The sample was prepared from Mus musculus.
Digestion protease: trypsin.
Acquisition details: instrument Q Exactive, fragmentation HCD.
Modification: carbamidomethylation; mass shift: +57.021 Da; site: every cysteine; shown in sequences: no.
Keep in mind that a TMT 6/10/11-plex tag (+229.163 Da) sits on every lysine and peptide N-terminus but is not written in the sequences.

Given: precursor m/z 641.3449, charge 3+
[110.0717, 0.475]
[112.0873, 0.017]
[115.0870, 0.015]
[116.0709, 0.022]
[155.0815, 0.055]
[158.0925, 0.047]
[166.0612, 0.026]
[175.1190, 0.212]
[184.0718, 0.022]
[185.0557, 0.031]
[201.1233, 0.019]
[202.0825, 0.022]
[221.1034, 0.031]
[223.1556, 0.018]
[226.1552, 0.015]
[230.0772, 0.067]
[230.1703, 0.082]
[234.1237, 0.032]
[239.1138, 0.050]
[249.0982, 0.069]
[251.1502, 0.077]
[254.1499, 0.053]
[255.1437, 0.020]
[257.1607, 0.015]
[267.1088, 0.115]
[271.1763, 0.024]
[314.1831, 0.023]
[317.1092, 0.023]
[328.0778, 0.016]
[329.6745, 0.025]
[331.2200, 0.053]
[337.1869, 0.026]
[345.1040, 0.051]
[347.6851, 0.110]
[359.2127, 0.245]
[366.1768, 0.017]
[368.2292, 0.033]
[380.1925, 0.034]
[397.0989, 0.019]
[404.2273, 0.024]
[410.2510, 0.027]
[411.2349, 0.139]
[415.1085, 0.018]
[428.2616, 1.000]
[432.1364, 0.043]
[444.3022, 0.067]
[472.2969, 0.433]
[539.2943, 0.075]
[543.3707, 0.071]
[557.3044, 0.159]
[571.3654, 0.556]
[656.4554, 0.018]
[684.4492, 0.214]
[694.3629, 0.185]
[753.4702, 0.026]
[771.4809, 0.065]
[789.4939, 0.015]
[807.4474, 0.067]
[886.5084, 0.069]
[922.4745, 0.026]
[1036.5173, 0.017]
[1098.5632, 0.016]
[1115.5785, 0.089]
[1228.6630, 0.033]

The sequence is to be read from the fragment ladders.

Precursor record: m/z 641.3449 | charge 3+ | neutral mass 1921.013 Da.

y series, reading in from the C-terminus, initial value water plus a proton (19.018):
y1 175.1190: +156.1012 = R
y? 428.2616: +253.1426 = a gap that could be P + R
y? 557.3044: +129.0428 = E
y? 694.3629: +137.0585 = H
y? 807.4474: +113.0845 = L/I
y? 922.4745: +115.0271 = D
y? 1036.5173: +114.0428 = N
Spacing between the final y ion and MH+: 885.50 = an unassigned stretch

b ladder (N-terminus first), start = proton (1.007):
b1 359.2127: +358.2054 = E with the terminal +229.16
b2 472.2969: +113.0842 = L/I
b3 571.3654: +99.0685 = V
b4 684.4492: +113.0838 = L/I
b5 771.4809: +87.0317 = S
b6 886.5084: +115.0275 = maybe D
b8 1115.5785: +229.0701 = a gap that could be D + N
b9 1228.6630: +113.0845 = L/I

Reading, N- to C-terminus: ELVLS[gap 115.0275]NDLHE[gap 253.1426]R (unresolved stretches are given as masses). I and L are not distinguished.

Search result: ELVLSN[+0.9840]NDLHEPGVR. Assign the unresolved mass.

- N[+0.9840]: calculated 115.027, observed 115.0275
- PGV: calculated 253.143, observed 253.1426
The peptide's calculated mass is 1921.011 Da.

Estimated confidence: 99%
Fragment annotation: imm. H (110.0717) | imm. R-NH3 (112.0873) | int PG (155.0815) | y1-NH3 (158.0925) | y1 (175.1190) | int LS (201.1233) | int N[+0.9840]N-CO (202.0825) | int LH-CO (223.1556) | int N[+0.9840]N (230.0772) | intact tag (230.1703) | int HE-CO (239.1138) | int HE-H2O (249.0982) | int LH (251.1502) | int PGV (254.1499) | y2-NH3 (257.1607) | int HE (267.1088) | y3-NH3 (314.1831) | int SN[+0.9840]N (317.1092) | a1 (331.2200) | int N[+0.9840]ND (345.1040) | y6++ (347.6851) | b1 (359.2127) | int DLH (366.1768) | int LHE (380.1925) | y7++ (404.2273) | y4-H2O (410.2510) | y4-NH3 (411.2349) | y4 (428.2616) | int SN[+0.9840]ND (432.1364) | a2 (444.3022) | b2 (472.2969) | y5-H2O (539.2943) | a3 (543.3707) | y5 (557.3044) | b3 (571.3654) | a4 (656.4554) | b4 (684.4492) | y6 (694.3629) | b5-H2O (753.4702) | b5 (771.4809) | y7 (807.4474) | b6 (886.5084) | y8 (922.4745) | y9 (1036.5173) | b8 (1115.5785) | b9 (1228.6630)